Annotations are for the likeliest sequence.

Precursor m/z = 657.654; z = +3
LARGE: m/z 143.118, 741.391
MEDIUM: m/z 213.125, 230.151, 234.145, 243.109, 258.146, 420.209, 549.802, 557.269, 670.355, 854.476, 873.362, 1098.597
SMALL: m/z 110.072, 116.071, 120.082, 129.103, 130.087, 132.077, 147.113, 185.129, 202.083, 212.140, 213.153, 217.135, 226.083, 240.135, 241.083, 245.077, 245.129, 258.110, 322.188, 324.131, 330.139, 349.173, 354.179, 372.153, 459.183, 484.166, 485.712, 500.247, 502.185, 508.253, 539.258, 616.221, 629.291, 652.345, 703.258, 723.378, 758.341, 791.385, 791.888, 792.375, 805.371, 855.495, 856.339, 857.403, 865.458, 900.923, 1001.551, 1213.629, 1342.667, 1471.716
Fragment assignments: 147.113 -> y1, 234.145 -> y2, 349.173 -> y3, 420.209 -> y4, 557.269 -> y5, 670.355 -> y6, 741.391 -> y7, 854.476 -> y8, 1001.551 -> y9, 1098.597 -> y10, 549.802 -> y10^2+, 1213.629 -> y11, 1342.667 -> y12, 1471.716 -> y13, 857.403 -> y15^2+, 900.923 -> y16^2+, 258.146 -> b2, 500.247 -> b4, 629.291 -> b5, 758.341 -> b6, 873.362 -> b7, 129.103 -> y1-H2O, 130.087 -> y1-NH3, 539.258 -> y5-H2O, 652.345 -> y6-H2O, 723.378 -> y7-H2O, 791.385 -> y14-H2O^2+, 240.135 -> b2-H2O, 354.179 -> b3-H2O, 856.339 -> b7-NH3, 143.118 -> a1, 230.151 -> a2, 185.129 -> IA internal, 202.083 -> SN internal, 217.135 -> PF-CO internal, 243.109 -> NQ internal, 245.077 -> ED internal, 245.129 -> PF internal, 258.110 -> QE internal, 322.188 -> AIH internal, 324.131 -> HAD internal, 372.153 -> NQE internal, 459.183 -> SNQE internal, 110.072 -> Imm-H, 120.082 -> Imm-F, 791.888 -> y14-H2O^2+ iso1
Sequence: [+57.0215]-ISNQEEDPFIAIHADSK (0.85); alternatively anything else (0.15)
PTMs: carbamidomethylation on the N-terminus | Calculated monoisotopic mass: 1969.9381 Da | Bonds covered: 15 of 16 | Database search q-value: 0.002 | Protein: Alpha-amylase (amy2a, Q6P5J0) | Location: 495-511 | Taxon: Danio rerio | Precursor neutral mass: 1969.940 Da | Order taken from the database: N3-Q4

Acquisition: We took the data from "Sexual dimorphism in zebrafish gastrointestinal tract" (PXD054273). Taxon: Danio rerio. Conditions of this sample: material: gastrointestinal tract. Proteins were proteolysed with trypsin. Fragmentation: HCD; instrument: Q Exactive HF.